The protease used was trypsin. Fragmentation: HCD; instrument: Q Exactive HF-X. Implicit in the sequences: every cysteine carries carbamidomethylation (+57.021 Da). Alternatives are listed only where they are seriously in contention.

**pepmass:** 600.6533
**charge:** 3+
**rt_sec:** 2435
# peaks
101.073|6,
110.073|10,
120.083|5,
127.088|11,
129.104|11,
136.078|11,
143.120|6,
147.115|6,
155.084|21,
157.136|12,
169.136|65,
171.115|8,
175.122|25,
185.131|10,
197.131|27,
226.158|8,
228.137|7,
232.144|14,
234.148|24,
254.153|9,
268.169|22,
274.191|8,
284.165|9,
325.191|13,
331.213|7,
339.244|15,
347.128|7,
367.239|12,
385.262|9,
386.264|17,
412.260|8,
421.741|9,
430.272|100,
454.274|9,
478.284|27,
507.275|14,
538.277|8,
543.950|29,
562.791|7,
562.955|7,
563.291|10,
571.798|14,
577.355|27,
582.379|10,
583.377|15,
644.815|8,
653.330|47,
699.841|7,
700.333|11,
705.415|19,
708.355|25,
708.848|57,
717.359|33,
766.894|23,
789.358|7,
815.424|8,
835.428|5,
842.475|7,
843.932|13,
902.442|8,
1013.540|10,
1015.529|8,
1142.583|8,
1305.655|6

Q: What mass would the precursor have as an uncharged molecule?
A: 1798.938 Da. Working: subtract the proton mass 1.00728 from the m/z, then multiply by 3.

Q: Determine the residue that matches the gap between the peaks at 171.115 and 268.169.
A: The spacing comes out at 97.054. That corresponds to proline (P), residue mass 97.053.

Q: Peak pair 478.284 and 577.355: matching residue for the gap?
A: A residue mass of 99.068, that of valine (V), matches the observed gap of 99.071.

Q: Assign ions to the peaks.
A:
| m/z | ion |
|---|---|
| 175.122 | y_1 |
| 232.144 | y_2 |
| 331.213 | y_3 |
| 478.284 | y_4 |
| 577.355 | y_5 |
| 705.415 | y_6 |
| 842.475 | y_7 |
| 421.741 | y_7^2+ |
| 1013.540 | y_9 |
| 507.275 | y_9^2+ |
| 1142.583 | y_10 |
| 571.798 | y_10^2+ |
| 1305.655 | y_11 |
| 653.330 | y_11^2+ |
| 717.359 | y_12^2+ |
| 766.894 | y_13^2+ |
| 815.424 | y_14^2+ |
| 543.950 | y_14^3+ |
| 843.932 | y_15^2+ |
| 562.955 | y_15^3+ |
| 171.115 | b_2 |
| 268.169 | b_3 |
| 367.239 | b_4 |
| 562.791 | y_10-H2O^2+ |
| 644.815 | y_11-NH3^2+ |
| 708.355 | y_12-H2O^2+ |
| 708.848 | y_12-NH3^2+ |
| 143.120 | a_2 |
| 339.244 | a_4 |
| 127.088 | int(GP-CO) |
| 155.084 | int(GP) |
| 169.136 | int(PV-CO) |
| 197.131 | int(PV) |
| 228.137 | int(VQ) |
| 254.153 | int(GPV) |
| 325.191 | int(PVQ) |
| 101.073 | imm. Q |
| 110.073 | imm. H |
| 120.083 | imm. F |
| 136.078 | imm. Y |
| 563.291 | y_15^3+ M+1 |

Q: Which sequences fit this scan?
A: LGPVQYEGNHQVFVGR (high)